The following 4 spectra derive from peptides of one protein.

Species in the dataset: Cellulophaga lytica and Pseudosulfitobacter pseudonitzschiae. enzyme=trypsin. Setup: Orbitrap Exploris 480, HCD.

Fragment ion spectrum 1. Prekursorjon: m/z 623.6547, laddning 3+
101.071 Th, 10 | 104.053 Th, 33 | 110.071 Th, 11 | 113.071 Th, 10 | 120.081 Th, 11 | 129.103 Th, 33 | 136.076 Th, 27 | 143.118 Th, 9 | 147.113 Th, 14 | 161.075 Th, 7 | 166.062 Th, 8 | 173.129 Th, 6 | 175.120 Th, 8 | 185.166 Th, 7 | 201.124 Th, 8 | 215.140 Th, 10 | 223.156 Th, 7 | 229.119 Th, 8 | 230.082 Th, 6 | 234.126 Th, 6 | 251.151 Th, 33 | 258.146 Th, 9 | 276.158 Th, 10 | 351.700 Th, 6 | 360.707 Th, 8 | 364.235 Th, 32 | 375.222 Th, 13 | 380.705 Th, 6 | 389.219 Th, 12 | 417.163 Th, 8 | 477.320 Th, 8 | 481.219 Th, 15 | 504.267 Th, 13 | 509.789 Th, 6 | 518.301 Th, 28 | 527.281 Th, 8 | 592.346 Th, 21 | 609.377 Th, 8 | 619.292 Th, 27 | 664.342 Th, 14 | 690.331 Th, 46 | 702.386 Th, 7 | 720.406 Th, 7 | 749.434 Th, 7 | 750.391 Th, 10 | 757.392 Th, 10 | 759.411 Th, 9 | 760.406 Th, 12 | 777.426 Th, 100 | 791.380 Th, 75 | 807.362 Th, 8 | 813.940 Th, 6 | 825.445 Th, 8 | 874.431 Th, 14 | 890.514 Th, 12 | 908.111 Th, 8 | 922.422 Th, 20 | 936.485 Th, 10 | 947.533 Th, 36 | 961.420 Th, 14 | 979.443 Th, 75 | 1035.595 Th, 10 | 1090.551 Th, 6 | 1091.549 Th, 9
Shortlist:
- IHIIDQGLGMTADEVEK: very high, 99%
Matched peaks: b7 777.426 | y7 791.380 | y9 979.443 | y6 690.331 | b9 947.533 | immonium M 104.053 | y1-H2O 129.103 | b2 251.151 | b3 364.235 | y5 619.292 | b5 592.346 | y8 922.422 | y9-H2O^2 481.219 | y1 147.113 | y3 375.222 | y4 504.267 | b7-NH3 760.406 | b7^2 389.219 | b8 890.514 | immonium H 110.071 | immonium Q 101.071 | y2 276.158 | y2-H2O 258.146 | b7-H2O 759.411 | b4 477.320 | internal-ID 229.119 | internal-TADE 417.163 | b6^2 360.707 | internal-ID-CO 201.124 | a7 749.434 | b6 720.406 | a2 223.156 | b6-H2O^2 351.700 | b7-NH3^2 380.705

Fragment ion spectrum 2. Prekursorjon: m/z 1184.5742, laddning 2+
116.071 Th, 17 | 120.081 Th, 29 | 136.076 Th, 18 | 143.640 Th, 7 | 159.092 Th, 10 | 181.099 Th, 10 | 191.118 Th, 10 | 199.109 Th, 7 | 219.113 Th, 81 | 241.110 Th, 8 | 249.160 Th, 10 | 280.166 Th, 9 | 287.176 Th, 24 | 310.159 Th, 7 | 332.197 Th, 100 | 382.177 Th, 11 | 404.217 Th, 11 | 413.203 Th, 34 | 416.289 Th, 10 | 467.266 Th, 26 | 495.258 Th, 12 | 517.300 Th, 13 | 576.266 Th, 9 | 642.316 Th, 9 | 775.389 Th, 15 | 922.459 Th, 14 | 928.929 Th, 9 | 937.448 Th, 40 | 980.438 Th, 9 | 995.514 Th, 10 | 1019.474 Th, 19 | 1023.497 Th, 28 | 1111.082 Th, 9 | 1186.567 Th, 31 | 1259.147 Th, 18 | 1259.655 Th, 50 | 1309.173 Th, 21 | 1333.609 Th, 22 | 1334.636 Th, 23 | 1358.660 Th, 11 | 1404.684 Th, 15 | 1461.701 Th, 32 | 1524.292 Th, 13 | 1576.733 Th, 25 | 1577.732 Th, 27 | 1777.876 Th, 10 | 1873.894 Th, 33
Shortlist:
- FALYPTVDGAFYTFEELQEK: very high, 99%
Matched peaks: b3 332.197 | b2 219.113 | y16^2 937.448 | internal-PTVD 413.203 | y16 1873.894 | y12 1461.701 | y9 1186.567 | immonium F 120.081 | y8 1023.497 | y13 13C 1577.732 | a4 467.266 | y13 1576.733 | y10 1333.609 | immonium Y 136.076 | y6 775.389 | y11 1404.684 | y7 922.459 | y4 517.300 | b4 495.258 | y3 404.217 | internal-AFY 382.177 | internal-PT-H2O 181.099 | a2 191.118 | y16-NH3^2 928.929 | internal-PT 199.109

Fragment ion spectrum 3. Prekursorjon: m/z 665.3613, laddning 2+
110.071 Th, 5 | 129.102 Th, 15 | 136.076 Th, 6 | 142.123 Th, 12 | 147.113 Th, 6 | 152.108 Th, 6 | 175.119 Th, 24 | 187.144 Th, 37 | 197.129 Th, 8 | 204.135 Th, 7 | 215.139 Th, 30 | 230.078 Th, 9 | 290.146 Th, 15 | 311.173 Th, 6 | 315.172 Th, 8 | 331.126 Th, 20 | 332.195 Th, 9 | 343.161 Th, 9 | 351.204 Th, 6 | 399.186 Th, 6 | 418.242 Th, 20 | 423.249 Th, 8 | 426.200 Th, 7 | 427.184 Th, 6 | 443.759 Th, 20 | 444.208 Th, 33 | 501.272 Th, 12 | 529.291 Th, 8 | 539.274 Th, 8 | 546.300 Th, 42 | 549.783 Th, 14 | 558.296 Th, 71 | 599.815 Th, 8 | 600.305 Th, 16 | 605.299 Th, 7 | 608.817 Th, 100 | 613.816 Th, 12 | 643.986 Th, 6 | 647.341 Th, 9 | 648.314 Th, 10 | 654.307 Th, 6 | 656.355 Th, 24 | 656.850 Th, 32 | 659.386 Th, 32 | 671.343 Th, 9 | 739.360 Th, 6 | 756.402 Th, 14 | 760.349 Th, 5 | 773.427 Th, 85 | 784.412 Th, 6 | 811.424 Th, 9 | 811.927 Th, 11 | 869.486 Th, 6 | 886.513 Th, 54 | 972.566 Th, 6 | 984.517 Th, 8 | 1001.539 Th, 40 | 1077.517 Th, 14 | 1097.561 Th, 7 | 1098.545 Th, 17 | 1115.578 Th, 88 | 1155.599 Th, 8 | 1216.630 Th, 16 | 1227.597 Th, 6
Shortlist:
- LTNDLNIQKDR: very high, 99%
Matched peaks: y10^2 608.817 | y9 1115.578 | y6 773.427 | y9^2 558.296 | y7 886.513 | y4 546.300 | y8 1001.539 | a2 187.144 | b4 444.208 | y5 659.386 | p-NH3^2 656.850 | b2 215.139 | y1 175.119 | p-H2O^2 656.355 | y3 418.242 | y7^2 443.759 | internal-TND 331.126 | y9-NH3 1098.545 | y10-NH3^2 600.305 | y10 1216.630 | y2 290.146 | y6-NH3 756.402 | y9-NH3^2 549.783 | y8^2 501.272 | internal-NDL 343.161 | b6 671.343 | internal-ND 230.078 | b2-H2O 197.129 | y10-H2O^2 599.815 | b10 1155.599 | y8-NH3 984.517 | b4-H2O 426.200 | y9-H2O 1097.561 | b4-NH3 427.184 | y7-NH3 869.486 | b3-H2O 311.173 | b7 784.412 | b6-NH3 654.307

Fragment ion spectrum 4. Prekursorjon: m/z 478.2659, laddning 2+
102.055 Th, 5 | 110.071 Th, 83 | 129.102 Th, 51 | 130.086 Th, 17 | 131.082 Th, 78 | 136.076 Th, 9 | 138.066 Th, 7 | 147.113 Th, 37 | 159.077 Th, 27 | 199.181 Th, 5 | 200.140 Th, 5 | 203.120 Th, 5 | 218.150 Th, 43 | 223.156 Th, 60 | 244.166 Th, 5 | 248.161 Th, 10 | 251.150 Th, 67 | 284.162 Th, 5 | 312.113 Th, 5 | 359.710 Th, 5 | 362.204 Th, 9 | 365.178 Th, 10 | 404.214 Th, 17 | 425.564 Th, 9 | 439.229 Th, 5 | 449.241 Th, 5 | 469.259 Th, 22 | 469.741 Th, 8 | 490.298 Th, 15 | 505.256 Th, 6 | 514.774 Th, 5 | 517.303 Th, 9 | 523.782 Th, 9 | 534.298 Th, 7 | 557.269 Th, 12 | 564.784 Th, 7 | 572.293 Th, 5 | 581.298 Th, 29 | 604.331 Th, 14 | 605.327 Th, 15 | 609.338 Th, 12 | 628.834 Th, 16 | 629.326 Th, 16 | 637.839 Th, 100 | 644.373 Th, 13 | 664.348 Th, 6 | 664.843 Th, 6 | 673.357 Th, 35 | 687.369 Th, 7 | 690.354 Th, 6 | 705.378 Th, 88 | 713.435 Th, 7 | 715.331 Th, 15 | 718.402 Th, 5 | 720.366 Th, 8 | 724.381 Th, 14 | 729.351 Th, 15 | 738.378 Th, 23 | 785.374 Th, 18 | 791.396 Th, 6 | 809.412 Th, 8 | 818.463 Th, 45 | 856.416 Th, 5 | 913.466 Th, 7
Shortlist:
- HLTSIGEAK: very high, 99%
Matched peaks: y7 705.378 | immonium H 110.071 | b2 251.150 | a2 223.156 | y1-H2O 129.102 | y8 818.463 | y2 218.150 | y1 147.113 | b7 738.378 | p-H2O^2 469.259 | y4 404.214 | y1-NH3 130.086 | y6 604.331 | b6 609.338 | y5 517.303 | b8 809.412 | b7-H2O 720.366 | b5-H2O 534.298 | y7-H2O 687.369 | y2-H2O 200.140 | b4 439.229 | immonium E 102.055

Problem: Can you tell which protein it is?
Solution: Chaperone protein HtpG (Celly_0492, F0R9Z8, Cellulophaga lytica).

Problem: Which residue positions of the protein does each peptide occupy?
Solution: HLTSIGEAK (45-53), IHIIDQGLGMTADEVEK (72-88), LTNDLNIQKDR (288-298), FALYPTVDGAFYTFEELQEK (401-420).

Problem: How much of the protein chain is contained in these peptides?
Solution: 9% of the sequence (57 out of 629 residues).